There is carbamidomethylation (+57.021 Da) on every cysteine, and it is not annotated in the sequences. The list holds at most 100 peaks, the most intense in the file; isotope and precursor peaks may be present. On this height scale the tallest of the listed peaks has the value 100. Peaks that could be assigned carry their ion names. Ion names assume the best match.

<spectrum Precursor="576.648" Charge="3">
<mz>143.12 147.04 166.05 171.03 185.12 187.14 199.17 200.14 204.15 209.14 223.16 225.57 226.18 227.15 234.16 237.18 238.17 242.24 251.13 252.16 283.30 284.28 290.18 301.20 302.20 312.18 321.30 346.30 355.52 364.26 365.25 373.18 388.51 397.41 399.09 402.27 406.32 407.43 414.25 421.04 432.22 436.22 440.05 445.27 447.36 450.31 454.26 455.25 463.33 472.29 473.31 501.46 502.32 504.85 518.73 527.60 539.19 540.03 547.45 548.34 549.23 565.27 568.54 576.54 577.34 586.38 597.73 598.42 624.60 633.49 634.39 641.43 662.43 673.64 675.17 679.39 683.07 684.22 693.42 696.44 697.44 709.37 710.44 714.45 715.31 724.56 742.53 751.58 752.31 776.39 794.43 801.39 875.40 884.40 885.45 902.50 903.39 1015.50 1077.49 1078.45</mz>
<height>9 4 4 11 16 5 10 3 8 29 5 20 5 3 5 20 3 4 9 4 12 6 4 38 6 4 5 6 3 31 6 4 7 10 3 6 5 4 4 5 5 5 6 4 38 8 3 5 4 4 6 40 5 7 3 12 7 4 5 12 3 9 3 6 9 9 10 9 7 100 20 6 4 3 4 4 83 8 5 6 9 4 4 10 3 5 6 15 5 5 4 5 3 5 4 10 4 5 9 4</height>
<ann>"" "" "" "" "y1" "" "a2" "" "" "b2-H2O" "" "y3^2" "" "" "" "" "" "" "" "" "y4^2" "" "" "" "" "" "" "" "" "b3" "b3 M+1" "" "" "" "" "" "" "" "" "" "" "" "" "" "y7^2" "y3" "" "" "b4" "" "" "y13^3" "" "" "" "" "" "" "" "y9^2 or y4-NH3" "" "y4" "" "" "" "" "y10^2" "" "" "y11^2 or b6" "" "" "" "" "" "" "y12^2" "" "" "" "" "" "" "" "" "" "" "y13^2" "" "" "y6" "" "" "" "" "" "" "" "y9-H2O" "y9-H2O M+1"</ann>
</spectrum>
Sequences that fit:
  LLHVAVSDVNDDVR[Label:13C(6)15N(4)]R[Label:13C(6)15N(4)] 0.99
PTMs: a heavy SILAC label on R14 and a heavy SILAC label on R15; Chemical formula: C60[13C]12H122N16[15N]8O24; Calculated mass: 1726.9229 Da; Bond coverage: 9 of 14; Taxon: Homo sapiens; Measured neutral mass: 1726.922 Da

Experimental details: The sample was prepared from Homo sapiens. Run on Orbitrap Fusion. The fragment scans are low resolution (about ±0.5 m/z).